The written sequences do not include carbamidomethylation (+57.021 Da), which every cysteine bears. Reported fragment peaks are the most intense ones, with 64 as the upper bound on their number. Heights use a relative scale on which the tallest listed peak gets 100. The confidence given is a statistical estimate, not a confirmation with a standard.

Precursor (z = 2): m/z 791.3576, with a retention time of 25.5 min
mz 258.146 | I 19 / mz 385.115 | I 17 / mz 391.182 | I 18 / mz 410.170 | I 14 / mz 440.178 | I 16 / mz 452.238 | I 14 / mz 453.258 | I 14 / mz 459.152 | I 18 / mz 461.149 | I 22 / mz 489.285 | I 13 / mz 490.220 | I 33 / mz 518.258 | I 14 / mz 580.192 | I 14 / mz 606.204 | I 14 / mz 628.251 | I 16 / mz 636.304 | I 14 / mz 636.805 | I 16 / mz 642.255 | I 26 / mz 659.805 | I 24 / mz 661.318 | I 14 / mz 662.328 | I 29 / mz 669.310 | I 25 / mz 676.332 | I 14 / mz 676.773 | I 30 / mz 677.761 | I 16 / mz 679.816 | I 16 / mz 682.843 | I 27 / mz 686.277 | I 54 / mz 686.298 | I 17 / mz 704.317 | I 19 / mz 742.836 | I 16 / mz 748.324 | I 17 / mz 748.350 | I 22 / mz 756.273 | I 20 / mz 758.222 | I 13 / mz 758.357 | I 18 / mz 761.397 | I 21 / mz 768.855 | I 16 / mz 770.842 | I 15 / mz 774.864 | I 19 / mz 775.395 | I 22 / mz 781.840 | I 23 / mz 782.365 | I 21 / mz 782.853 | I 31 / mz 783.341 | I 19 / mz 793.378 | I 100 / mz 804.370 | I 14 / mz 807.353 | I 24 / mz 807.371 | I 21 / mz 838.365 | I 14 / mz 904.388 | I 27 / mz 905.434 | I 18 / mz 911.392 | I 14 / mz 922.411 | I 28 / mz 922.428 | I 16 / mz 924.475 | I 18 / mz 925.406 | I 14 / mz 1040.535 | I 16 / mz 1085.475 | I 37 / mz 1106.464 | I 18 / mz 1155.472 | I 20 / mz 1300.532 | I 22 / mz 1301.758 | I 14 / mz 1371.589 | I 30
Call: PLATDYNGNCSLEK
Assignment confidence: secure
Chemical formula: C66H104N18O25S; Matched intensity: 20%; Bond coverage: 7 of 13; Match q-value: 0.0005; From protein: NADH dehydrogenase [ubiquinone] 1 alpha subcomplex subunit 10, mitochondrial (NDUFA10, O95299); Position in protein: 103-116; Measured neutral mass: 1580.701 Da
Fragment annotation: 636.304 (y5), 807.371 (y7 +GN), 1300.532 (y11), 1371.589 (y12 +A), 686.298 (y12++), 742.836 (y13++ +L), 661.318 (b6), 1106.464 (b10), 258.146 (y2-H2O), 904.388 (y8-NH3), 642.255 (y11-NH3++), 782.365 (prec-H2O++), 782.853 (prec-NH3++)

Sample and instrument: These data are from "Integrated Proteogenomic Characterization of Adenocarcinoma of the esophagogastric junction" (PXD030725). The sample under study is from Homo sapiens. Sample details: material: esophagogastric junction tissue. Digestion enzyme: trypsin. MS instrument: autoflex.